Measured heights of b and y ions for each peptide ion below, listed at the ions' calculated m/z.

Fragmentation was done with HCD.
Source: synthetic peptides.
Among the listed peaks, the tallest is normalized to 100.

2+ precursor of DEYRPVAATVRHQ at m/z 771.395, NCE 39
mz:147.076 ab:14 y1
mz:245.077 ab:40 b2
mz:284.135 ab:44 y2
mz:391.717 ab:1 y7++
mz:408.140 ab:5 b3
mz:416.203 ab:3 b7++
mz:440.236 ab:10 y3
mz:441.251 ab:2 y8++
mz:451.722 ab:3 b8++
mz:489.778 ab:8 y9++
mz:502.246 ab:3 b9++
mz:539.305 ab:8 y4
mz:564.241 ab:36 b4
mz:567.828 ab:5 y10++
mz:629.831 ab:43 b11++
mz:640.353 ab:9 y5
mz:649.360 ab:51 y11++
mz:698.360 ab:8 b12++
mz:711.390 ab:14 y6
mz:713.881 ab:36 y12++
mz:760.362 ab:5 b6
mz:782.427 ab:32 y7
mz:831.400 ab:6 b7
mz:881.495 ab:11 y8
mz:902.437 ab:12 b8
mz:978.548 ab:100 y9
mz:1003.484 ab:14 b9
mz:1102.553 ab:10 b10
mz:1258.654 ab:3 b11

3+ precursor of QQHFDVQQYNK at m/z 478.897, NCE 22
mz:147.113 ab:12 y1
mz:197.595 ab:1 b3++
mz:212.613 ab:1 y3++
mz:257.124 ab:5 b2
mz:261.156 ab:19 y2
mz:271.130 ab:2 b4++
mz:276.642 ab:6 y4++
mz:328.643 ab:31 b5++
mz:340.672 ab:20 y5++
mz:378.177 ab:27 b6++
mz:390.206 ab:12 y6++
mz:394.183 ab:11 b3
mz:424.219 ab:54 y3
mz:442.206 ab:29 b7++
mz:506.236 ab:14 b8++
mz:521.254 ab:5 y8++
mz:541.252 ab:2 b4
mz:552.278 ab:100 y4
mz:587.767 ab:3 b9++
mz:589.783 ab:10 y9++
mz:644.789 ab:5 b10++
mz:653.812 ab:4 y10++
mz:656.279 ab:25 b5
mz:680.336 ab:58 y5
mz:755.347 ab:34 b6
mz:779.405 ab:15 y6
mz:883.406 ab:8 b7
mz:894.432 ab:9 y7
mz:1011.464 ab:2 b8
mz:1041.500 ab:3 y8

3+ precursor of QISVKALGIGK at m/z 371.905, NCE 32
mz:147.113 ab:24 y1
mz:159.113 ab:52 y3++
mz:204.134 ab:100 y2
mz:242.150 ab:15 b2
mz:244.166 ab:2 y5++
mz:317.218 ab:16 y3
mz:329.182 ab:1 b3
mz:343.732 ab:19 y7++
mz:374.240 ab:69 y4
mz:393.266 ab:3 y8++
mz:436.782 ab:12 y9++
mz:487.324 ab:29 y5
mz:493.324 ab:2 y10++
mz:556.345 ab:5 b5
mz:558.361 ab:46 y6
mz:627.382 ab:1 b6
mz:686.456 ab:30 y7
mz:785.524 ab:1 y8
mz:872.556 ab:1 y9

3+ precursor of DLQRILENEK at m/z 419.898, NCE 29
mz:147.113 ab:27 y1
mz:229.118 ab:10 b2
mz:257.143 ab:5 b4++
mz:276.155 ab:7 y2
mz:390.198 ab:7 y3
mz:451.259 ab:15 y7++
mz:513.278 ab:13 b4
mz:515.288 ab:100 y8++
mz:519.241 ab:15 y4
mz:571.830 ab:8 y9++
mz:626.362 ab:8 b5
mz:632.325 ab:10 y5
mz:745.409 ab:2 y6